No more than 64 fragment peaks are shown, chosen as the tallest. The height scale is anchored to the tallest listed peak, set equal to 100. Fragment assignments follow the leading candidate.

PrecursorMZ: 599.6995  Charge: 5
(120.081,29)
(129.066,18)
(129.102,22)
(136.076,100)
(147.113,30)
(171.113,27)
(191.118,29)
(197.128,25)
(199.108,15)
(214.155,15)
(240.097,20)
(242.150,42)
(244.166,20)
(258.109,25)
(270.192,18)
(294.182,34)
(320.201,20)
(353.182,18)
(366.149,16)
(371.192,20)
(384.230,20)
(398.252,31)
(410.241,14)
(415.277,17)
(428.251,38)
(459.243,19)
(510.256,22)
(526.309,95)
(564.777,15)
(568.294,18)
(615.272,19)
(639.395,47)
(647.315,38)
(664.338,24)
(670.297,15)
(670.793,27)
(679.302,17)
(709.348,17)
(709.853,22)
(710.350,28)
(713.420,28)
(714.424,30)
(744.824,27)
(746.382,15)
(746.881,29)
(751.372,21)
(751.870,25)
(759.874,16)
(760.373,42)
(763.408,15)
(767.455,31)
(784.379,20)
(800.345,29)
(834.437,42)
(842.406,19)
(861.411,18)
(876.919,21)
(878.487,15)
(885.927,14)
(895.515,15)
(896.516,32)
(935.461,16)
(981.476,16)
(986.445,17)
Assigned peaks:
mz,ion
147.113,y1 +K
294.182,y2 +F
510.256,y4 +SE
647.315,y5 +H
784.379,y6 +H
986.445,y8 +AM
615.272,y10 2+ +QD
679.302,y11 2+ +Q
744.824,y12 2+ +M
270.192,b2 +RI
398.252,b3 +Q
526.309,b4 +Q
639.395,b5 +L
320.201,b5 2+
767.455,b6 +Q
384.230,b6 2+
895.515,b7 +Q
129.102,y1-H2O
670.297,y11-H2O 2+
670.793,y11-NH3 2+
800.345,y13-NH3 2+
191.118,b3-NH3 2+
878.487,b7-NH3
353.182,int(IQE-H2O)
371.192,int(IQE)
120.081,immonium F
ID: RIQQLQQIQELQMQQDAMHHSEFK
Chance of being right: 0.99
Precursor mass error: +0.4 ppm
Share of listed intensity explained: 43%
Backbone bonds with an ion: 15 of 23
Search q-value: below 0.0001
Protein's organism: Trichoplusia ni
Observed mass: 2993.461 Da
Residues the ladder does not order: R1-I2, I8-Q12, Q15-D16, A17-M18, S21-E22

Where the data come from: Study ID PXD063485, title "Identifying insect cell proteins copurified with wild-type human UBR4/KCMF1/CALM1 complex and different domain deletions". Biological source: Trichoplusia ni. The sample: strain: High Five cells; material: purified recombinant human UBR4/KCMF1/CALM1 complex with copurified insect proteins; extract: HisTrap affinity and size-exclusion purification. The digestion used trypsin. Instrument: Orbitrap Exploris 480, HCD.